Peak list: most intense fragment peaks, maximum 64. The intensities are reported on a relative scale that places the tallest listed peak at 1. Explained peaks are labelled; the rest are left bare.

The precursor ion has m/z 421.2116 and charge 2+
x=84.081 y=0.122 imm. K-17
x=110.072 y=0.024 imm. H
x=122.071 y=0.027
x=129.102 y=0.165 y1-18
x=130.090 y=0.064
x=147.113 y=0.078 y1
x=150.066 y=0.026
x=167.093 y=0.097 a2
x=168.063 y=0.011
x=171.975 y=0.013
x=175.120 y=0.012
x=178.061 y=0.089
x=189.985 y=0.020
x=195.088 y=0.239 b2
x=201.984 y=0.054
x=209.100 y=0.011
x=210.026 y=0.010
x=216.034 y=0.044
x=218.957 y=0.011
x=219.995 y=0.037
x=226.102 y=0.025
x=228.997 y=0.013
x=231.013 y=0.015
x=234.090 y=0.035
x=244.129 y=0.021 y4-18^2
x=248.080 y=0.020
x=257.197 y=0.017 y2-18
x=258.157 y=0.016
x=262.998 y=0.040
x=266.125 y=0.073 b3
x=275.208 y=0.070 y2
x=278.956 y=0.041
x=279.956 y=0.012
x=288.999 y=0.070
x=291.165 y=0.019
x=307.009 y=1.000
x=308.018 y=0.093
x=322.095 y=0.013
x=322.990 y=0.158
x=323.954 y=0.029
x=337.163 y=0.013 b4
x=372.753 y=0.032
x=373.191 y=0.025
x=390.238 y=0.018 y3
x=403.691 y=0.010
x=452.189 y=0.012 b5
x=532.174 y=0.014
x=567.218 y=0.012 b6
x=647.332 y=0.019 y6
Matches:
1) GHAADDKK - 0.99
Chemical formula: C34H56N12O13 | Precursor error: -0.4 ppm | Share of listed intensity explained: 32% | Cleavages seen: 6 of 7 | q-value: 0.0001 | Source protein: Small ribosomal subunit protein uS19 (rpsS, P0A4B5) | Residues: 82-89 | Taxon: Streptococcus pneumoniae | Precursor neutral mass: 840.409 Da | Residues whose order the peaks leave open: G1-H2

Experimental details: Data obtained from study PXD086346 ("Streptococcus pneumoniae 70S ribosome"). The sample under study is from Streptococcus pneumoniae TIGR4. Peptides were produced with trypsin as the protease. The peptides were measured on Q Exactive HF.